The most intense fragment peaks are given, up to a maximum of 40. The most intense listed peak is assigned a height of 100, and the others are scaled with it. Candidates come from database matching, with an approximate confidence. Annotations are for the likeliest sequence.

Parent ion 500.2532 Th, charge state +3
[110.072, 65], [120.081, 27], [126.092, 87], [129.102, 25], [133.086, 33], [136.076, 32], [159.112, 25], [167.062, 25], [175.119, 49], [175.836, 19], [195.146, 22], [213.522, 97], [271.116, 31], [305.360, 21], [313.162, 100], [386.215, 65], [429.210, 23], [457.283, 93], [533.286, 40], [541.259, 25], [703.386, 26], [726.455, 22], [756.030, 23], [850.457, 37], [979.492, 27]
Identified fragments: immonium H (110.07); immonium F (120.08); immonium K(ac)-NH3 (126.09); y_1 (175.12); y_3 (386.22); y_4 (533.29); y_5 (703.39); y_6 (850.46); y_7 (979.49)
Peptide: LPDGHEFK[+42.0106]FPNR
Match confidence: 0.99
Could also be: none close
Mods: acetylation on K8
Elemental formula: C69H99N19O19
Monoisotopic mass: 1497.7365 Da
Mass error: +0.9 ppm
Backbone bonds with an ion: 6 of 11
From protein: Galectin-1 (Lgals1, P16045)
Taxon: Mus musculus
Precursor neutral mass: 1497.738 Da
Order taken from the database: L1-H5, P10-N11

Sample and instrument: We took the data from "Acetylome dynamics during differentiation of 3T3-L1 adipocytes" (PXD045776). The biological source of the sample is Mus musculus. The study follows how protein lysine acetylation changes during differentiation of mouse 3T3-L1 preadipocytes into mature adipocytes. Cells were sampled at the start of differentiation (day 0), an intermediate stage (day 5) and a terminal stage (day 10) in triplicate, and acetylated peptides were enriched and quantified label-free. Sample conditions: strain: 3T3-L1; material: differentiating adipocyte cells; extract: acetyl-lysine peptide immunoaffinity enrichment. Proteolysis was carried out with trypsin. The instrument was Q Exactive HF.